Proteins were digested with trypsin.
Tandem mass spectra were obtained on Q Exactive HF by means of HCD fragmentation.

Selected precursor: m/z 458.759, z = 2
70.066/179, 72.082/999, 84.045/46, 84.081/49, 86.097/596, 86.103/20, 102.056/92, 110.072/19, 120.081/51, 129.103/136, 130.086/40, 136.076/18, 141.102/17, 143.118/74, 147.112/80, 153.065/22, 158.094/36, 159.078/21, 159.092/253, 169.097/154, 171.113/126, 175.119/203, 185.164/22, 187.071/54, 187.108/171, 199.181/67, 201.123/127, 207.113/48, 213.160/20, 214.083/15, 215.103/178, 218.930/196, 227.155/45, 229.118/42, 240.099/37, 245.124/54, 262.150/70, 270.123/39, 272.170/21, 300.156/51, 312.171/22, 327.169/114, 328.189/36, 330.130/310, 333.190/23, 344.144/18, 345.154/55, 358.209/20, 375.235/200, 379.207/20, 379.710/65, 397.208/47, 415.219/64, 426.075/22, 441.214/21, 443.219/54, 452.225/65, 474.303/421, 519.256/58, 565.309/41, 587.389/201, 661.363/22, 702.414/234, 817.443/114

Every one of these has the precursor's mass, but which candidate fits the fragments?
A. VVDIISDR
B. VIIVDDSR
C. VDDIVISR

Chosen: C (VDDIVISR). Matched b and y ions per candidate: 2 for A, 4 for B and 9 for C.

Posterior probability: 99%
Identified fragments: 72.082 [immonium V] | 86.097 [immonium L/I] | 158.094 [y1-NH3] | 175.119 [y1] | 185.164 [internal IV-CO] | 187.108 [a2] | 201.123 [internal IS] | 213.160 [internal IV] | 215.103 [b2] | 229.118 [internal DI] | 245.124 [y2-NH3] | 262.150 [y2] | 328.189 [internal DIV] | 330.130 [b3] | 344.144 [internal DDI] | 358.209 [y3-NH3] | 375.235 [y3] | 474.303 [y4] | 587.389 [y5] | 702.414 [y6] | 817.443 [y7]